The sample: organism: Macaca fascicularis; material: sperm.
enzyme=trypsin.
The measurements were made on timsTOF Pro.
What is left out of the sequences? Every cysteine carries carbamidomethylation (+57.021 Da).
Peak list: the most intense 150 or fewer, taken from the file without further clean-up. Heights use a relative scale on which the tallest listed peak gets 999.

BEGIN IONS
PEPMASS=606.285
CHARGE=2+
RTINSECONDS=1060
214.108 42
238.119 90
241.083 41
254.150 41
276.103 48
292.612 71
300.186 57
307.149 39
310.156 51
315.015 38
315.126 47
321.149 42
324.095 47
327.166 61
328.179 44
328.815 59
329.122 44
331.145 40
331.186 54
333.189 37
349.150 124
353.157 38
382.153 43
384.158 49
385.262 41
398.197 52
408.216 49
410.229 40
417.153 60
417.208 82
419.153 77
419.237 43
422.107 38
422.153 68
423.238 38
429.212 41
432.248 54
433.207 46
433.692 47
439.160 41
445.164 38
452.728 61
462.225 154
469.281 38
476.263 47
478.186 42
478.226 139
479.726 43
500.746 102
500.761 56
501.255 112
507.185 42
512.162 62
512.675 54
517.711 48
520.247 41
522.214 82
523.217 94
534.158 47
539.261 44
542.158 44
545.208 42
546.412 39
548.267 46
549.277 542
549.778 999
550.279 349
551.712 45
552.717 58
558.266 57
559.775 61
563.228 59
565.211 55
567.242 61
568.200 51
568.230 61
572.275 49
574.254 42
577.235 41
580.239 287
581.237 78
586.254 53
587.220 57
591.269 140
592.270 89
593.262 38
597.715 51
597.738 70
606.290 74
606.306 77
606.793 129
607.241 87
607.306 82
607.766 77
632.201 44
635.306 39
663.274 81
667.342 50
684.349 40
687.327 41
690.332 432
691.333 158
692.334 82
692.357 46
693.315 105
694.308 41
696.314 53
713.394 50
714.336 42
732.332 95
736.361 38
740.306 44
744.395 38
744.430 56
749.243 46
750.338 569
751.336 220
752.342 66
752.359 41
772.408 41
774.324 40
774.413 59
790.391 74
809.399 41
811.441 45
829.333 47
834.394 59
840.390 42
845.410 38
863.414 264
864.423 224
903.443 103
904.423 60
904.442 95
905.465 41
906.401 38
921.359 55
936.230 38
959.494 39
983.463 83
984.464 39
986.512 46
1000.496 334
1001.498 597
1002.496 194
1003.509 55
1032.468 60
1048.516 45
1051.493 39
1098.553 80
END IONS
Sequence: YGQLGLGTDCK
Reliability: 0.99
Formula: C51H82N14O18S
Calculated mass: 1210.5652 Da
Share of listed intensity explained: 21%
Observed mass: 1210.555 Da
What each peak is: 523.217 is y4, 580.239 is y5, 693.315 is y6, 750.338 is y7, 863.414 is y8, 1048.516 is y10, 349.150 is b3, 462.225 is b4, 732.332 is y7-H2O, 845.410 is y8-H2O, 331.145 is b3-H2O, 501.255 is b5-H2O, 772.408 is b8-H2O, 321.149 is a3, 606.290 is prec 2+, 581.237 is y5 isotope, 751.336 is y7 isotope, 752.342 is y7 2nd isotope, 864.423 is y8 isotope